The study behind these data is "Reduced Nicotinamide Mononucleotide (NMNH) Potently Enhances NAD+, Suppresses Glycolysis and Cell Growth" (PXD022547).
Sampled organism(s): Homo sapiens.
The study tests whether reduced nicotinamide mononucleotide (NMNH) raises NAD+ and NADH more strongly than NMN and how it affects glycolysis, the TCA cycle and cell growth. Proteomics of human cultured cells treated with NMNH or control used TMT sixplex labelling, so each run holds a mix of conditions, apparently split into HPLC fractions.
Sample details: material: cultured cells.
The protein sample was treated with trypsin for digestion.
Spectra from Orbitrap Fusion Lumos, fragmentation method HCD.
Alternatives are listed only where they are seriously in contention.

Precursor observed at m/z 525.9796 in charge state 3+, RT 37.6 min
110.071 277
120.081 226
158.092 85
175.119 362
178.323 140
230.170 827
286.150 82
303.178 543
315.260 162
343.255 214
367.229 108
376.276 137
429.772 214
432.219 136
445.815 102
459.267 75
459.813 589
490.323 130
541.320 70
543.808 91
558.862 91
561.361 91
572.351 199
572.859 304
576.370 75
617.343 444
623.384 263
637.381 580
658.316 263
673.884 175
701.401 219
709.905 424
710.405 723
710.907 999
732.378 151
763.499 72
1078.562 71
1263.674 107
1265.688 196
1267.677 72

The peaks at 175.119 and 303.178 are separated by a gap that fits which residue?
The spacing of 128.059 matches glutamine (Q), whose residue mass is 128.059.

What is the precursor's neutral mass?
Neutral mass = 3 × (m/z − 1.00728) = 1574.917 Da.

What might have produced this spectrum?
(tmt)-IFAK(tmt)PEEQR
ID confidence: 99%

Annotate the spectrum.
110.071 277 none
120.081 226 imm F
158.092 85 y1-NH3
175.119 362 y1
178.323 140 none
230.170 827 cleaved tag
286.150 82 y2-NH3
303.178 543 y2
315.260 162 a1
343.255 214 b1
367.229 108 none
376.276 137 none
429.772 214 none
432.219 136 y3
445.815 102 none
459.267 75 none
459.813 589 b4++
490.323 130 b2
541.320 70 none
543.808 91 y7++
558.862 91 none
561.361 91 b3
572.351 199 none
572.859 304 b6++
576.370 75 int FAK(tmt)
617.343 444 y8++
623.384 263 none
637.381 580 b7++
658.316 263 y5
673.884 175 none
701.401 219 none
709.905 424 none
710.405 723 none
710.907 999 none
732.378 151 none
763.499 72 none
1078.562 71 none
1263.674 107 none
1265.688 196 none
1267.677 72 none

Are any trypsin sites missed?
None present.

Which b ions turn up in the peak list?
b1, b2, b3, b4, b6 and b7.